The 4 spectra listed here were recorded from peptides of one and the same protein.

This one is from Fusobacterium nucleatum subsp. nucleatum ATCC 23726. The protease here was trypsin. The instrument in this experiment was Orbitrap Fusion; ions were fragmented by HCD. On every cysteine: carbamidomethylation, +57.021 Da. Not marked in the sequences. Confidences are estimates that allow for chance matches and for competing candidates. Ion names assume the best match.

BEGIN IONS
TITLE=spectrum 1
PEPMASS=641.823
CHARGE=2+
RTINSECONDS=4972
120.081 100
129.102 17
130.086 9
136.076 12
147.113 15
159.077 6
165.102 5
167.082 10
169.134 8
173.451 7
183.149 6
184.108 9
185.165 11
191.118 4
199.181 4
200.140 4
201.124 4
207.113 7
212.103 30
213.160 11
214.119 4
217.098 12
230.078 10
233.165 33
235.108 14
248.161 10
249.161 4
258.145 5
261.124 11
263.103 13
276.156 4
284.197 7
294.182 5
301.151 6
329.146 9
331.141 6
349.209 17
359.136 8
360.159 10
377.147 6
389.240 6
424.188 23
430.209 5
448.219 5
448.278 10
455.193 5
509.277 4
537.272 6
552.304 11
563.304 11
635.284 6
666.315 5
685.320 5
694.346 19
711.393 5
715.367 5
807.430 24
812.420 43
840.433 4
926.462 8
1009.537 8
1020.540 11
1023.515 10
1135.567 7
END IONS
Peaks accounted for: 147.113 is y1 +K, 248.161 is y2 +T, 349.209 is y3 +T, 448.278 is y4 +V, 563.304 is y5 +D, 694.346 is y6 +M, 807.430 is y7 +I, 1020.540 is y10 +GGV, 1135.567 is y11 +N[+0.9840], 263.103 is b2 +FN[+0.9840], 377.147 is b4 +GG, 129.102 is y1-H2O, 130.086 is y1-NH3, 359.136 is b4-H2O, 235.108 is a2, 214.119 is GGV internal, 230.078 is N[+0.9840]GG internal, 329.146 is N[+0.9840]GGV internal, 360.159 is IMD internal, 120.081 is imm(F)
Sequence: FN[+0.9840]GGVIMDVTTK [high, 99%]

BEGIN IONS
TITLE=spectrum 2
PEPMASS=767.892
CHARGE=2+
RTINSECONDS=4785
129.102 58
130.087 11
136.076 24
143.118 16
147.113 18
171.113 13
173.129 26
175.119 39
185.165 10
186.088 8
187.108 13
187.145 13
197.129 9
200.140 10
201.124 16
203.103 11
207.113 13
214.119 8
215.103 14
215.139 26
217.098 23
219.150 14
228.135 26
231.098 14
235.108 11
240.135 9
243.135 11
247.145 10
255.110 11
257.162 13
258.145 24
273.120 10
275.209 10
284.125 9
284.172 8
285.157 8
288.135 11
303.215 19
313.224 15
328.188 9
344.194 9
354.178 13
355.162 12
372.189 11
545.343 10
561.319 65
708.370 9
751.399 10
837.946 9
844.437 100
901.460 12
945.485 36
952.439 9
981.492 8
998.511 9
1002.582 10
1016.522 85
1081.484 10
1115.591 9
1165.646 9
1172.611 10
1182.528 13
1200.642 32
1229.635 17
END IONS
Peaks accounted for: 175.119 is y1 +R, 561.319 is y5, 844.437 is y8 +PAD, 945.485 is y9 +T, 1016.522 is y10 +A, 1115.591 is y11 +V, 1172.611 is y12 +G, 235.108 is b2 +FS, 998.511 is y10-H2O, 217.098 is b2-H2O, 288.135 is b3-H2O, 207.113 is a2, 186.088 is AGG internal, 214.119 is GGV internal, 228.135 is GVA internal, 273.120 is SAGG internal, 284.125 is PAD internal, 285.157 is AGGV internal, 355.162 is PADA internal
Sequence: FSAGGVATPADAALMR [high, 99%]

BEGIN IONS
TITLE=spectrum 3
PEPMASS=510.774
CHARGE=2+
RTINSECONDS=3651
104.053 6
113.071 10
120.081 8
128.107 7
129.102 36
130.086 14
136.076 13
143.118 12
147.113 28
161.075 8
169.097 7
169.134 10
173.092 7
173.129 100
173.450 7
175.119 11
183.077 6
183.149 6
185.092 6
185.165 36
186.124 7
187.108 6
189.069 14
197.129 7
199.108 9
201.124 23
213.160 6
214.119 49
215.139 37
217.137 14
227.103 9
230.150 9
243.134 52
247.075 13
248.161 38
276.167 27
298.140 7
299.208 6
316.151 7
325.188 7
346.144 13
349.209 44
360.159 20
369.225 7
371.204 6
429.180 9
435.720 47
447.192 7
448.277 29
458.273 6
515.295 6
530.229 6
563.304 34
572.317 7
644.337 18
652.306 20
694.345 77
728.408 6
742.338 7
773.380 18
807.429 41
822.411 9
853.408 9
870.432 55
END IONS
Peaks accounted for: 147.113 is y1 +K, 248.161 is y2 +T, 349.209 is y3 +T, 448.277 is y4 +V, 563.304 is y5 +D, 694.345 is y6 +M, 807.429 is y7 +I, 214.119 is b3 +GGV, 773.380 is b8, 129.102 is y1-H2O, 130.086 is y1-NH3, 230.150 is y2-H2O, 186.124 is a3, 298.140 is DVT-H2O internal, 316.151 is DVT internal, 346.144 is MDV internal, 360.159 is IMD internal, 447.192 is MDVT internal, 104.053 is imm(M)
Sequence: GGVIMDVTTK [high, 99%]

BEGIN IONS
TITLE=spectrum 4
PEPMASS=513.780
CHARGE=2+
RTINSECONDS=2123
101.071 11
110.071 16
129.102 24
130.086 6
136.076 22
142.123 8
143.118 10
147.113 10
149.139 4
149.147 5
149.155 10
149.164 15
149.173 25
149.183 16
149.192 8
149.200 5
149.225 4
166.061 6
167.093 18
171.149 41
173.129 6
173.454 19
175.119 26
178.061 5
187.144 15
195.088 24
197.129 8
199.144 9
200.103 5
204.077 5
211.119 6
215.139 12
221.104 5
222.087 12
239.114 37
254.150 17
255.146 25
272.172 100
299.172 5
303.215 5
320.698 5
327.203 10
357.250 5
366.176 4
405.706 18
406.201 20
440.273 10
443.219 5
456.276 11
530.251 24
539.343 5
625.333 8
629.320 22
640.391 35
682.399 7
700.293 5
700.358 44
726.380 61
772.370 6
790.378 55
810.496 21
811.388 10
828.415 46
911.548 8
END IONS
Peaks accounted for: 175.119 is y1 +R, 443.219 is y3 +HM, 530.251 is y4 +S, 629.320 is y5 +V, 700.358 is y6 +A, 828.415 is y7 +Q, 199.144 is b2 +VV, 327.203 is b3 +Q, 811.388 is y7-NH3, 405.706 is y7-H2O 2+, 406.201 is y7-NH3 2+, 171.149 is a2, 299.172 is VQA internal, 101.071 is imm(Q), 110.071 is imm(H)
Sequence: VVQAVSHMR [high, 99%]

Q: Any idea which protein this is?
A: Pyridoxal 5'-phosphate synthase subunit PdxS (pdxS, Q8RDP7).

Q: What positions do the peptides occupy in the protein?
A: FNGGVIMDVTTK (5-16), GGVIMDVTTK (7-16), VVQAVSHMR (145-153), FSAGGVATPADAALMR (198-213).

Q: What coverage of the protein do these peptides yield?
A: 37 of 280 residues (13%).